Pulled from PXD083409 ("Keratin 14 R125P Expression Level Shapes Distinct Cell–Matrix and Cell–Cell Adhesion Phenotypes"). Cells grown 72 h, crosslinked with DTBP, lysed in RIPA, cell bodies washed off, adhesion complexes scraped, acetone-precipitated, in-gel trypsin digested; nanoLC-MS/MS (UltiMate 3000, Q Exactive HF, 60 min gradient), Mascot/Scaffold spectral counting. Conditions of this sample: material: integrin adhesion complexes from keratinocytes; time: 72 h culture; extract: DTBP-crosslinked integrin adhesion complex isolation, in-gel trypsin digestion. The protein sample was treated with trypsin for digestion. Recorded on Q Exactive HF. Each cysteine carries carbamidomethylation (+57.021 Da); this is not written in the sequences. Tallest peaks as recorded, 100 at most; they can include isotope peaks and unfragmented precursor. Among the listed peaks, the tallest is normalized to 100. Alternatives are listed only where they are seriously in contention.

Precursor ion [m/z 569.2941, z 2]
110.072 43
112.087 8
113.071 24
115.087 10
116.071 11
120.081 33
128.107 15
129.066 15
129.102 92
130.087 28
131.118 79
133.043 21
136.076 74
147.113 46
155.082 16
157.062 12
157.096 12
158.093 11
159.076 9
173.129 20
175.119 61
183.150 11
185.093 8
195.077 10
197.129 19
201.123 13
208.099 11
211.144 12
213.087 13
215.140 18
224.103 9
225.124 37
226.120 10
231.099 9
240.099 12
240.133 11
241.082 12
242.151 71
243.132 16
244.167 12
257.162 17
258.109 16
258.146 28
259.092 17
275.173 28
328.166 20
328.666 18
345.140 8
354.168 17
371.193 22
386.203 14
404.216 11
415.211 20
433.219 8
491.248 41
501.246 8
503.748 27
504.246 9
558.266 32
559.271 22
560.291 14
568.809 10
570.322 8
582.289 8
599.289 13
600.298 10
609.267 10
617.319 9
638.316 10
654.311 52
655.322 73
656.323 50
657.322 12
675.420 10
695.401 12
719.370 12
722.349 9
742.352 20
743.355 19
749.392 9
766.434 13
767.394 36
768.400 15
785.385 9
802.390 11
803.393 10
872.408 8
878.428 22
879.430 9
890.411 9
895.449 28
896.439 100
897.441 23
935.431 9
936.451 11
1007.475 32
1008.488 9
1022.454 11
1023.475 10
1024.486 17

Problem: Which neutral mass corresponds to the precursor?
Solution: From (m/z − 1.00728) × 2 we get 1136.574 Da.

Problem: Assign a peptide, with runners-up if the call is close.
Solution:
#1 LQELYSEQK (prob. 99%)

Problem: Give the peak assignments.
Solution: y1 at 147.113; y2 at 275.173; y3 at 404.216; y4 at 491.248; y5 at 654.311; y6 at 767.394; y7 at 896.439; b2 at 242.151; b3 at 371.193; y1-H2O at 129.102; y1-NH3 at 130.087; y2-H2O at 257.162; y2-NH3 at 258.146; y3-H2O at 386.203; y6-H2O at 749.392; y7-H2O at 878.428; y8-NH3 at 1007.475; y8-H2O++ at 503.748; b2-NH3 at 225.124; b3-NH3 at 354.168; precursor-H2O++ at 560.291; int(SEQ) at 345.140; Y immonium at 136.076; y8-H2O++ M+1 at 504.246; y6 M+1 at 768.400; y7-H2O M+1 at 879.430; y7 M+1 at 897.441

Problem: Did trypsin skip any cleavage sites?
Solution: Count: 0.